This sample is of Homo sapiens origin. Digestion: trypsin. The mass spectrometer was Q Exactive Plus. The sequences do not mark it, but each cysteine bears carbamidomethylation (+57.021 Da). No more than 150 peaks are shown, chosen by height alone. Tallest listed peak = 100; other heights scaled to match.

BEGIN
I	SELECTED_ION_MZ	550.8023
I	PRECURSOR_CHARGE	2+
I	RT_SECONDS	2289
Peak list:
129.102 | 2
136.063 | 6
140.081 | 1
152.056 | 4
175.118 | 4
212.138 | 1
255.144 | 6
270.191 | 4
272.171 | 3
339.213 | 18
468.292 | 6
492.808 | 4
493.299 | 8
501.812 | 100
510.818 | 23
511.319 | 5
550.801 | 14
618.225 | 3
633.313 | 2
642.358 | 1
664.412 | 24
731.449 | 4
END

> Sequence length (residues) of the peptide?
Length: 9 residues.

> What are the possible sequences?
RLS[Phospho]PVPVPR (secure)

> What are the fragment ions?
175.12 is y1; 272.17 is y2; 468.29 is y4; 664.41 is y6; 270.19 is b2; 633.31 is b5; 255.14 is y2-NH3; 339.21 is b3-H3PO4; 731.45 is b7-H3PO4; 501.81 is precursor-H3PO4++; 550.80 is precursor++

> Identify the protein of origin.
RNA-binding protein Raly (RALY, Q9UKM9), residues 133 to 141.

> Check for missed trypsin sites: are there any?
The count is 1, after R1.

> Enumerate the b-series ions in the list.
b2 and b5.

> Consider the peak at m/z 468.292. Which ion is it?
m/z 468.292 corresponds to y4, i.e. the last 4 residues (PVPR), charge 1+.